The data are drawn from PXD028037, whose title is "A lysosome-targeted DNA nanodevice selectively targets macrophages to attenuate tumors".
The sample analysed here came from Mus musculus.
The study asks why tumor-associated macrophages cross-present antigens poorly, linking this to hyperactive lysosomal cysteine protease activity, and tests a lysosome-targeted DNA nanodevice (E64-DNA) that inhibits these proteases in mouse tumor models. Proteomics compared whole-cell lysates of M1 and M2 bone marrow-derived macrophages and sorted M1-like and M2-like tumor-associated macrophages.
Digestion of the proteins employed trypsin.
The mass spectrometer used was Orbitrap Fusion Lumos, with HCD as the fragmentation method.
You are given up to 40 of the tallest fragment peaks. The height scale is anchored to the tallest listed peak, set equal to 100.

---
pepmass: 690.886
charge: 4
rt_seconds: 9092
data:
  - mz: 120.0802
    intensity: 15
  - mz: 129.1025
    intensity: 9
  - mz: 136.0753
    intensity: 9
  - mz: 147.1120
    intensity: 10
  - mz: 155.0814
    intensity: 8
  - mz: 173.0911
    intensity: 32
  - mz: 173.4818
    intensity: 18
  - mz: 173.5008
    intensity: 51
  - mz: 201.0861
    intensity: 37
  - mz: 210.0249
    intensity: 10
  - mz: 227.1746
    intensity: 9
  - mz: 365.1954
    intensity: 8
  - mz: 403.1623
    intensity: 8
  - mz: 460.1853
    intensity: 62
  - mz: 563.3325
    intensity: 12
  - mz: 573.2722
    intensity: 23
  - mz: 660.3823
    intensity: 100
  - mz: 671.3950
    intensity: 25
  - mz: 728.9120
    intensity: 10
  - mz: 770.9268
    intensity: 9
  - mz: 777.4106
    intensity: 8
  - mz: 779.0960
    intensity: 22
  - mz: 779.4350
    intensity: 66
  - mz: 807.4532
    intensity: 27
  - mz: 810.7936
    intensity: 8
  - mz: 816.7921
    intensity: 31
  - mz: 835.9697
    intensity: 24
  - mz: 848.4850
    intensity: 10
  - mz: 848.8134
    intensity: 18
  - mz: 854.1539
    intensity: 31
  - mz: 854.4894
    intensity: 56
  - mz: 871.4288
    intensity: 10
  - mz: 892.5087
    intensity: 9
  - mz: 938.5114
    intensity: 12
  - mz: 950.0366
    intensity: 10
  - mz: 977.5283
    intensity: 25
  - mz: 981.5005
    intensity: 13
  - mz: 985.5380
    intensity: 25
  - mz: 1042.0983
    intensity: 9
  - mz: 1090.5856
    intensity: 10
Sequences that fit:
  AEIINHLADLLTDQREEILLANKK (prob. 90%)
Chemical formula: C121H206N34O39 | Share of listed intensity explained: 44% | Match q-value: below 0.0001 | Organism: Mus musculus | Measured neutral mass: 2759.515 Da | Order not fixed by the main ion series: A1-E2, I3-H6, Q14-E17, I18-K23
Peak annotations: 129.1025 y1-H2O | 147.1120 y1 | 173.0911 a2 | 201.0861 b2 | 365.1954 int INH | 671.3950 y11²⁺ | 728.9120 y12²⁺ | 770.9268 y13-NH3²⁺ | 779.4350 y13²⁺ | 835.9697 y14²⁺ | 854.1539 y22³⁺ | 854.4894 y22³⁺ isotope | 892.5087 y15²⁺ | 950.0366 y16²⁺ | 981.5005 b17²⁺ | 985.5380 y17²⁺ | 1042.0983 y18²⁺ | 1090.5856 b10